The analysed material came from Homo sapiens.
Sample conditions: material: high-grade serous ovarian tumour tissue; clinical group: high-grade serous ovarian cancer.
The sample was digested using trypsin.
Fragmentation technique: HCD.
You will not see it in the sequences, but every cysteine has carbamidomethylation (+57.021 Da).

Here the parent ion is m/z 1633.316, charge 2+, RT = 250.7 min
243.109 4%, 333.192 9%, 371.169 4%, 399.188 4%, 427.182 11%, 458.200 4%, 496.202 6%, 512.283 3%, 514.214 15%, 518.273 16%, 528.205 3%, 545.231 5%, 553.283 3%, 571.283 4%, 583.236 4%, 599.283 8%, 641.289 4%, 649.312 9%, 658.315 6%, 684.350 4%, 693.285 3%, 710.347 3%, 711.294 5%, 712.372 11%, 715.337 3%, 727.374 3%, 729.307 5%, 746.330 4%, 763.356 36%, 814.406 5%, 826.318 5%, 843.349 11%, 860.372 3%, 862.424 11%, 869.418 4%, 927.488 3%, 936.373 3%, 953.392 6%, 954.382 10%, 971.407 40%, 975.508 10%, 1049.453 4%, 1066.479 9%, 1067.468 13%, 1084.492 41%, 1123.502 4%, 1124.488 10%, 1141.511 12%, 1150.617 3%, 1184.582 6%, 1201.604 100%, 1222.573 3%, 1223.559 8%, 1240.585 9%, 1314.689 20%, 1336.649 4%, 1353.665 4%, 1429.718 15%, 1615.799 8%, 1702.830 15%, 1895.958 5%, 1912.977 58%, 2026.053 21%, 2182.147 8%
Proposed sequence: (pyro)-QDSLSSQNQLGVLPLSWDIPELVNMGQWK 0.99
Molecular formula: C146H225N37O46S | Calculated monoisotopic mass: 3264.6125 Da | Backbone bonds with an ion: 20 of 28 | Protein's organism: Homo sapiens | Observed mass: 3264.617 Da
Fragment assignments: 243.109 is int(QN); 333.192 is y2; 371.169 is int(QNQ); 399.188 is a4; 427.182 is b4; 458.200 is int(SQNQ); 496.202 is b5-18; 514.214 is b5; 518.273 is y4; 583.236 is b6-18; 599.283 is int(PLSWD); 649.312 is y5; 711.294 is b7-18; 712.372 is int(PLSWDI); 729.307 is b7; 746.330 is y6-17; 763.356 is y6; 826.318 is b8-17; 843.349 is b8; 862.424 is y7; 953.392 is b9-18; 954.382 is b9-17; 971.407 is b9; 975.508 is y8; 1066.479 is b10-18; 1067.468 is b10-17; 1084.492 is b10; 1123.502 is b11-18; 1124.488 is b11-17; 1141.511 is b11; 1184.582 is y10-17; 1201.604 is y10; 1222.573 is b12-18; 1223.559 is b12-17; 1240.585 is b12; 1314.689 is y11; 1336.649 is b13-17; 1353.665 is b13; 1429.718 is y12; 1615.799 is y13; 1702.830 is y14; 1912.977 is y16; 2026.053 is y17; 2182.147 is y19